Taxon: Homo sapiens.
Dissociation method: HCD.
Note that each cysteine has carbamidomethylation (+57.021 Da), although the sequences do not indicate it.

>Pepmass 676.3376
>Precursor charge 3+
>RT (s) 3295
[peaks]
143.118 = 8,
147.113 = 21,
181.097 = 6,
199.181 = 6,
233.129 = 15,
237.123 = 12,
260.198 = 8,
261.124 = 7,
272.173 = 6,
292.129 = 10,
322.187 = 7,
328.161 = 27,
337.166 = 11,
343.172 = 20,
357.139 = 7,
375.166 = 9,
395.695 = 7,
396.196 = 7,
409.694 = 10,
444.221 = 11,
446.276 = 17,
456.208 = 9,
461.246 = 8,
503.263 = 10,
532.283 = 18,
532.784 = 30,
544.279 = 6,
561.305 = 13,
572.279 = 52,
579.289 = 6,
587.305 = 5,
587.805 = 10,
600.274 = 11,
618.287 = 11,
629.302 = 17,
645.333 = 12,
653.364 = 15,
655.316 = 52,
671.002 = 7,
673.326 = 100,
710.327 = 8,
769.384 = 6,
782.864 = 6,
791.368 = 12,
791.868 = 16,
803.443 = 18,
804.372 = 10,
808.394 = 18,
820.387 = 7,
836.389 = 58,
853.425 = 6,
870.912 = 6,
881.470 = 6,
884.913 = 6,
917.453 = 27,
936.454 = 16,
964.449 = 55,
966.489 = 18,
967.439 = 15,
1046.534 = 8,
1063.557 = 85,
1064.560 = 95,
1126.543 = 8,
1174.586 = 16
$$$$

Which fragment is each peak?
* 147.11 = y1 +K
* 260.20 = y2 +I
* 446.28 = y3 +W
* 561.31 = y4 +D
* 803.44 = y6 +NK
* 1063.56 = y8 +PY
* 532.28 = y8^2+
* 343.17 = b3 +RAD
* 444.22 = b4 +T
* 572.28 = b5 +Q
* 673.33 = b6 +T
* 337.17 = b6^2+
* 836.39 = b7 +Y
* 964.45 = b8 +Q
* 791.37 = b13^2+
* 544.28 = y4-NH3
* 1046.53 = y8-NH3
* 1174.59 = y9-NH3
* 587.31 = y9-H2O^2+
* 587.81 = y9-NH3^2+
* 655.32 = b6-H2O
* 328.16 = b6-H2O^2+
* 409.69 = b7-H2O^2+
* 645.33 = a6
* 808.39 = a7
* 936.45 = a8
* 233.13 = internal PY-CO
* 261.12 = internal PY
* 292.13 = internal YQ
* 375.17 = internal PYN
* 503.26 = internal PYNK
* 618.29 = internal PYNKD
* 804.37 = internal PYNKDW
* 791.87 = b13^2+ iso1
* 1064.56 = y8 iso1

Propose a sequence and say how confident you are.
RADTQTYQPYNKDWIK (99%)

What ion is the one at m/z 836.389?
The peak at m/z 836.389 belongs to b7, i.e. the first 7 residues (RADTQTY), charge 1+.